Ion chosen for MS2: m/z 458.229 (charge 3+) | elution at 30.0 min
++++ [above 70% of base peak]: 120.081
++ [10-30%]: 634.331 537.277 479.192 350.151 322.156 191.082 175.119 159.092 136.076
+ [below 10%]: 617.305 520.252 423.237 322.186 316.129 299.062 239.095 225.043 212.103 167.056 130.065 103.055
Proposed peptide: YWEIFPNTFR 99%
Modified residues: none; Chemical formula: C68H89N15O16; Calculated mass: 1371.6612 Da; Share of listed intensity explained: 83%; Bonds covered: 7 of 9; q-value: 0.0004; Protein's organism: Mus musculus; Observed mass: 1371.665 Da; Stretches of unproven order: Y1-W2, I4-F5
Peak assignments:
| m/z | ion |
|---|---|
| 175.12 | y1 |
| 322.19 | y2 |
| 423.24 | y3 |
| 537.28 | y4 |
| 634.33 | y5 |
| 350.15 | b2 |
| 479.19 | b3 |
| 520.25 | y4-NH3 |
| 617.31 | y5-NH3 |
| 322.16 | a2 |
| 212.10 | internal-PN |
| 316.13 | internal-WE |
| 120.08 | immonium F |
| 136.08 | immonium Y |
| 159.09 | immonium W |

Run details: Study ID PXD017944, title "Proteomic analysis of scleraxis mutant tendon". The sample under study is from Mus musculus. Sample details: material: plantaris tendon; genotype: scleraxis mutant; treatment: mechanical overload; time: 7 days overload; extract: 4 M guanidine-HCl soluble fraction. Proteolysis was carried out with trypsin. Recorded on Q Exactive.